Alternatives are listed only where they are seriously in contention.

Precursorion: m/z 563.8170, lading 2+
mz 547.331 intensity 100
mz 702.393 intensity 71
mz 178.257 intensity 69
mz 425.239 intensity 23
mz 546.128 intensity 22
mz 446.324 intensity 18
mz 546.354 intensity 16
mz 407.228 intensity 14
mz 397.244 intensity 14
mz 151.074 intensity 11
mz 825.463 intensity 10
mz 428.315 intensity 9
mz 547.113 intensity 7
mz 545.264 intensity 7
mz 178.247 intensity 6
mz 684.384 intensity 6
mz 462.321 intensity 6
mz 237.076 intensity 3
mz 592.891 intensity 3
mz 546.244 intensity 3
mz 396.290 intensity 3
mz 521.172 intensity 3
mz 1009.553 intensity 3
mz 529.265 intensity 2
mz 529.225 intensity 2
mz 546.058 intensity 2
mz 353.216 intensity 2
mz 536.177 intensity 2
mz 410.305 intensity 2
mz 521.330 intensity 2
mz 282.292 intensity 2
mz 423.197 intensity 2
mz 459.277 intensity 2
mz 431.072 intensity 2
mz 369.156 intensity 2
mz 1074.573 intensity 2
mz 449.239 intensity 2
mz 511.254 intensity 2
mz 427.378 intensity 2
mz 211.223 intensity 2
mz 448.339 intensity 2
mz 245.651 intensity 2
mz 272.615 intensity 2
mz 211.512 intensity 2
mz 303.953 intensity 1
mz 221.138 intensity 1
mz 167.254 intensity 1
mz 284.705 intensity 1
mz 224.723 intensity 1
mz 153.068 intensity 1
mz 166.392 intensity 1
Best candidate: (pyro)-QLSLPRFPSV (90%)
Calculated monoisotopic mass: 1125.6182 Da; Precursor mass error: +1.1 ppm; Share of listed intensity explained: 30%; From protein: Proline-rich protein 4 (PRR4, Q16378); Position in protein: 101-110; Organism: Homo sapiens; Order not fixed by the main ion series: Q1-L4, P5-R6, P8-S9
Assigned peaks: a4 397.244, b4-H2O 407.228, b4 425.239, y4 449.239, y6-H2O 684.384, y6 702.393, b7 825.463, b9 1009.553

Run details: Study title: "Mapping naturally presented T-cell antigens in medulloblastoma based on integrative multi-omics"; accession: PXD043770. The origin of the sample is Homo sapiens. Sample details: material: brain tumor tissue; clinical group: medulloblastoma; extract: HLA class I immunoprecipitation (W6/32). Measurement was carried out with no protease digestion. Setup: Orbitrap Fusion Lumos, CID.